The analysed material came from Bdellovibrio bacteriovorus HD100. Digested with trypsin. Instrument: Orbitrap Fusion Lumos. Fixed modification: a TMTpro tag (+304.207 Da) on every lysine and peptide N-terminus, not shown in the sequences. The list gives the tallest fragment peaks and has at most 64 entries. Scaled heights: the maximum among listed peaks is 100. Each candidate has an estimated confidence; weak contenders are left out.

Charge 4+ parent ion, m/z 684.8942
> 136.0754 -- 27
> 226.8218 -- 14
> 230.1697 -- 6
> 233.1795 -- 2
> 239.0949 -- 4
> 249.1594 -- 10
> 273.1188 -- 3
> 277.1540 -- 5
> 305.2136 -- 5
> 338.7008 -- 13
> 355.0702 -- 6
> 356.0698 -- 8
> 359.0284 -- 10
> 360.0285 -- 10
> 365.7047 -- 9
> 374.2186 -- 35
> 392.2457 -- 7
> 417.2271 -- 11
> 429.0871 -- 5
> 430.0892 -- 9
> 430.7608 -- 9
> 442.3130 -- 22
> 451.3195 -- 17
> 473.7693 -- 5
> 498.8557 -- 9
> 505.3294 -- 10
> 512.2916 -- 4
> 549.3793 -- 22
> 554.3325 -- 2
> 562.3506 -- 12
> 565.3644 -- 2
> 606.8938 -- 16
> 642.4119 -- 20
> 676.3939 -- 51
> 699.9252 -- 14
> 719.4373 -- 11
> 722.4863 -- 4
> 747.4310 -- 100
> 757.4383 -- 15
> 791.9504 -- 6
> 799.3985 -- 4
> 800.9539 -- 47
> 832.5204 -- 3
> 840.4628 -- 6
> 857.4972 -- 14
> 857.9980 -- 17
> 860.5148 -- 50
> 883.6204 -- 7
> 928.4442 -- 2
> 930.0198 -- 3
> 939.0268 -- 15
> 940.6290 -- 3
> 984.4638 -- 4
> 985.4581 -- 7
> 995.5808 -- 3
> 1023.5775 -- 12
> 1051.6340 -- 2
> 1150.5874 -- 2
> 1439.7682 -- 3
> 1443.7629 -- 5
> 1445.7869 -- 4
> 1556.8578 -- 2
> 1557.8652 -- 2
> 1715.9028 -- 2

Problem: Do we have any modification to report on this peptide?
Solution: No modification to report.

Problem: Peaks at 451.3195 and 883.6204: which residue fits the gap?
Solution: The gap amounts to 432.3009; the matching residue is lysine (K) with a TMTpro tag at residue mass 432.3021.

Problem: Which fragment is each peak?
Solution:
imm. Y 136.08
int(IY-CO) 249.16
int(IY) 277.15
whole tag 305.21
b1 392.25
y2^2 442.31
y1 451.32
y3^2 498.86
b2 505.33
y4^2 549.38
b3 562.35
y5^2 606.89
y6^2 642.41
b4 676.39
y7^2 699.93
a5 719.44
b5 747.43
y8^2 757.44
y9-H2O^2 791.95
y9^2 800.95
a6 832.52
y10^2 857.50
y10^2+i 858.00
b6 860.51
y2 883.62
y11-H2O^2 930.02
y11^2 939.03
a7 995.58
b7 1023.58

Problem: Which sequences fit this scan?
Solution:
  SLGNAIYLSDDADTIKK	0.99

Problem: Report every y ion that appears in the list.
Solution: y1, y2, y3, y4, y5, y6, y7, y8, y9, y10 and y11.